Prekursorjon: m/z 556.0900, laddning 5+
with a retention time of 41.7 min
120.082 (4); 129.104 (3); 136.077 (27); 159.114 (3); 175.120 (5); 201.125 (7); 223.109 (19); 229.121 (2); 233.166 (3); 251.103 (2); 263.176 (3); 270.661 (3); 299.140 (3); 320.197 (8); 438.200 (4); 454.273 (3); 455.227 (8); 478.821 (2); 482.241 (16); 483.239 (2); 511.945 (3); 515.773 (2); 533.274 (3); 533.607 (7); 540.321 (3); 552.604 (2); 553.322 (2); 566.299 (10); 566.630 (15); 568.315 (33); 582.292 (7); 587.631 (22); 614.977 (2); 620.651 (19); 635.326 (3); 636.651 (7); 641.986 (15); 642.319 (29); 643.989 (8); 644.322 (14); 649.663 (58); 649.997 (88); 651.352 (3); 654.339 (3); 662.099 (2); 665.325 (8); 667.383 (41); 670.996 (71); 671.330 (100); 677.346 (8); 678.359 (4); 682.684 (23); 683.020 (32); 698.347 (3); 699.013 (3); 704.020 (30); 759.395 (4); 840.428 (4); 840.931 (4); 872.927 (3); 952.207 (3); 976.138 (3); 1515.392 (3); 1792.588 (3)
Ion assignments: 175.120 [y1 +R] | 533.274 [y12³⁺] | 587.631 [y13³⁺ +Y] | 641.986 [y14³⁺ +Y] | 670.996 [y15³⁺ +S] | 704.020 [y16³⁺ +V] | 455.227 [b4] | 568.315 [b5 +L] | 667.383 [b6 +V] | 654.339 [b11²⁺] | 438.200 [b4-NH3] | 540.321 [a5] | 201.125 [internal-SL] | 223.109 [internal-SY-CO] | 229.121 [internal-DL] | 251.103 [internal-SY] | 120.082 [imm F] | 136.077 [imm Y] | 642.319 [y14³⁺ iso1] | 671.330 [y15³⁺ iso1]
Ranked matches:
- NPKDLVVSYYQFHRSLRTM(+15.99)SYR: 90%
Monoisotopic mass: 2775.3915 Da | Bond coverage: 9 of 21 | Organism: Homo sapiens | Neutral mass: 2775.414 Da | Order not shown by the fragments: N1-D4, F12-Y21

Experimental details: This sample is of Homo sapiens origin. Cleavage enzyme: trypsin. Method used for fragmentation: HCD.